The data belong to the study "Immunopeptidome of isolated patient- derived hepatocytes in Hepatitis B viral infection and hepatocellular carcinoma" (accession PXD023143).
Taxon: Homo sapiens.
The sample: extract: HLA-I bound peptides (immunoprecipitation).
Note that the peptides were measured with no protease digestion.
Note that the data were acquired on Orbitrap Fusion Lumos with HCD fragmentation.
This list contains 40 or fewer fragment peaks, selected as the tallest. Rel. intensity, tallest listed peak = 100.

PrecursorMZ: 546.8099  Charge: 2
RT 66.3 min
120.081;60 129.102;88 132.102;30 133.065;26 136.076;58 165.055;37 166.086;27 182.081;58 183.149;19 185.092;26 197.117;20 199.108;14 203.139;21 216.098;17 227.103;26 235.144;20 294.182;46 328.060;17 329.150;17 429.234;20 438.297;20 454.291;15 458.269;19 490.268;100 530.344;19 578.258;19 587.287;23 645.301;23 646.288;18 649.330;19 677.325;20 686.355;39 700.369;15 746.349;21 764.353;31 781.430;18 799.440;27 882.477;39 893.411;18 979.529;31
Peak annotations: {"y(1) +F": 166.086, "y(2) +K": 294.182, "y(6)": 781.430, "y(7) +T": 882.477, "y(8) +P": 979.529, "y(8)^2": 490.268, "b(5)": 587.287, "b(6) +L": 700.369, "b(7) +V": 799.440, "y(8)-CH4SO^2": 458.269, "a(2)": 183.149, "int(PTQM[Oxidation]LV)": 686.355, "imm(F)": 120.081}
Rank 1: LPTQM[Oxidation]LVKF
Confidence: very high, 99%
Elemental formula: C51H85N11O13S
Calculated mass: 1091.6049 Da
Mass error: +0.3 ppm
Intensity explained: 39%
Source protein: Tyrosine-protein kinase receptor UFO (AXL, P30530)
Location: 644-652
Protein's organism: Homo sapiens
Observed mass: 1091.605 Da
Stretches of unproven order: Q4-M5